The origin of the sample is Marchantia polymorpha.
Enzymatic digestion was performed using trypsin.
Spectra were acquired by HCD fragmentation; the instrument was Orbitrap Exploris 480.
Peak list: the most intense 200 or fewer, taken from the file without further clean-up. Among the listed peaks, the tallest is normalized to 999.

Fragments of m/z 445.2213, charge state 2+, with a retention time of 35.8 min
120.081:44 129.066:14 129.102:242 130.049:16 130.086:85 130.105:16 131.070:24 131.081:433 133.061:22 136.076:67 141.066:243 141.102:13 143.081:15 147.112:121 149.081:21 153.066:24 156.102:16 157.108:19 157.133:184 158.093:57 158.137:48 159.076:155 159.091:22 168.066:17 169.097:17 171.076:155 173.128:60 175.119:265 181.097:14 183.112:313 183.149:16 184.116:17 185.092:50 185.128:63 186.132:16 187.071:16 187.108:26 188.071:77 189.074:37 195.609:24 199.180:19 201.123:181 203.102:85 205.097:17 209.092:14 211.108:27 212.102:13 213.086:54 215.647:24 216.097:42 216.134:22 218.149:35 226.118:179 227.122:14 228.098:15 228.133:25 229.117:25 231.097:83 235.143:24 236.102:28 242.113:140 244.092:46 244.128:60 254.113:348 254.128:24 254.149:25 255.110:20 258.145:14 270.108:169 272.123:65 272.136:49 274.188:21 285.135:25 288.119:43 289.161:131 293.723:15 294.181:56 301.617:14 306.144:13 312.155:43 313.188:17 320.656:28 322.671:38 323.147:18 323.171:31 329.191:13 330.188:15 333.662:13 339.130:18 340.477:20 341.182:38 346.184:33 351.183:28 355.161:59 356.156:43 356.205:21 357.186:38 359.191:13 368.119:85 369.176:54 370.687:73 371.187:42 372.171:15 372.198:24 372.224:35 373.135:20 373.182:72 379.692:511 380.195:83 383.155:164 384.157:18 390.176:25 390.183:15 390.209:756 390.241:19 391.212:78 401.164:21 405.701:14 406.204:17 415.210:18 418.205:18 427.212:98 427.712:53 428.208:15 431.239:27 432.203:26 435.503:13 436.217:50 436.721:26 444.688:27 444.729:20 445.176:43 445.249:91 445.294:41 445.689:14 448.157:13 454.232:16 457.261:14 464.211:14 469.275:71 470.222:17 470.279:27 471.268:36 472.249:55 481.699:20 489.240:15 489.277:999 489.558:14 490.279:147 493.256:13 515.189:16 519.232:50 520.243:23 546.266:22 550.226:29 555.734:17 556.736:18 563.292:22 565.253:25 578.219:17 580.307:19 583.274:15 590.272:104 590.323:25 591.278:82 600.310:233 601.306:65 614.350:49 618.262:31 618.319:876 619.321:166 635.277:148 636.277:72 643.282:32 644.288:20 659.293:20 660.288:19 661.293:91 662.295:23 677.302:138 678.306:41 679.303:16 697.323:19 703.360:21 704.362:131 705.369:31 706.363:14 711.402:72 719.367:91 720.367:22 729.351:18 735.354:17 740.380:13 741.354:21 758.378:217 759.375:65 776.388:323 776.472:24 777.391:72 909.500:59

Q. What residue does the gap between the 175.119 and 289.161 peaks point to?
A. Observed difference: 114.042. Matching residue: asparagine (N). Residue mass: 114.043.

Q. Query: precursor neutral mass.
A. Computed: 888.428 Da. Method: (m/z − 1.00728) × 2.

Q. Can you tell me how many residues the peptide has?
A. It has 8 residues.

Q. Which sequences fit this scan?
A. [+42.0106]-AGTEVTNR (0.99)

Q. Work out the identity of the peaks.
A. 131.081 int GT-CO, 141.066 int GT-H2O, 143.081 a2, 153.066 b2-H2O, 157.108 y1-H2O, 158.093 y1-NH3, 159.076 int GT, 171.076 b2, 173.128 int VT-CO, 175.119 y1, 183.112 int VT-H2O, 184.116 int VT-H2O isotope, 201.123 int VT, 203.102 int TE-CO, 211.108 int EV-H2O, 213.086 int TE-H2O, 216.097 int TN, 229.117 int EV, 231.097 int TE, 244.128 a3, 254.113 b3-H2O, 270.108 int GTE-H2O, 272.123 b3, 272.136 y2-NH3, 288.119 int GTE, 289.161 y2, 351.183 y6-H2O^2+, 372.198 y3-H2O, 373.182 y3-NH3, 379.692 y7-H2O^2+, 380.195 y7-H2O^2+ isotope, 383.155 b4-H2O, 384.157 b4-H2O isotope, 390.209 y3, 391.212 y3 isotope, 401.164 b4, 436.217 precursor-H2O^2+, 436.721 precursor-H2O^2+ isotope, 471.268 y4-H2O, 472.249 y4-NH3, 489.277 y4, 490.279 y4 isotope, 583.274 b6-H2O, 600.310 y5-H2O, 618.319 y5, 619.321 y5 isotope, 719.367 y6, 720.367 y6 isotope, 758.378 y7-H2O, 759.375 y7-H2O isotope, 776.388 y7, 777.391 y7 isotope
Apparently also in the isolation window: RAEYDVEPPQK, charge 3, m/z 444.55; its peaks: 147.112 y1, 357.186 b3, 372.224 y3, 469.275 y4, 635.277 b5